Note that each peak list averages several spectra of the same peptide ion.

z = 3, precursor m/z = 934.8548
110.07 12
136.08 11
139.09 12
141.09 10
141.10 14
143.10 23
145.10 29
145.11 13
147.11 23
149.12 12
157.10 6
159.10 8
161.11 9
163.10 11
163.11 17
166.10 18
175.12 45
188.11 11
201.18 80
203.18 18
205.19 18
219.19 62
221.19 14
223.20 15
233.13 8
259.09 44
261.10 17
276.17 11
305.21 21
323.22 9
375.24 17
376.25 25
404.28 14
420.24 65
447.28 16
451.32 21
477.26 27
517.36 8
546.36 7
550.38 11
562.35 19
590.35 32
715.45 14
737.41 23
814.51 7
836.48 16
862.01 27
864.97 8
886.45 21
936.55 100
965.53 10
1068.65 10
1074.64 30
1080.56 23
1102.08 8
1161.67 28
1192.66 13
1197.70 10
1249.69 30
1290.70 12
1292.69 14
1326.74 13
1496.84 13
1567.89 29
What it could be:
1) (+304.21)-DGIFVEDK(+304.21)ESPYVNLIVTR: 99%
Modifications: an iTRAQ 8-plex tag on the N-terminus and an iTRAQ 8-plex tag on K8
Explained intensity: 34%
Bonds covered: 15 of 18
Source protein: D-methionine-binding lipoprotein MetQ (metQ, P28635)
Protein positions: 216-234
Species: Escherichia coli
Peak annotations:
| m/z | ion |
|---|---|
| 136.08 | immonium Y |
| 175.12 | y1 |
| 276.17 | y2 |
| 305.21 | cleaved tag |
| 375.24 | y3 |
| 420.24 | b1 |
| 477.26 | b2 |
| 562.35 | a3 |
| 590.35 | b3 |
| 715.45 | y6 |
| 737.41 | b4 |
| 814.51 | y7 |
| 836.48 | b5 |
| 862.01 | y12^2 |
| 864.97 | b10^2 |
| 965.53 | b6 |
| 1074.64 | y9 |
| 1080.56 | b7 |
| 1161.67 | y10 |
| 1290.70 | y11 |

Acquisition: Sample source (organism): Escherichia coli. For these spectra the fragmentation method was HCD.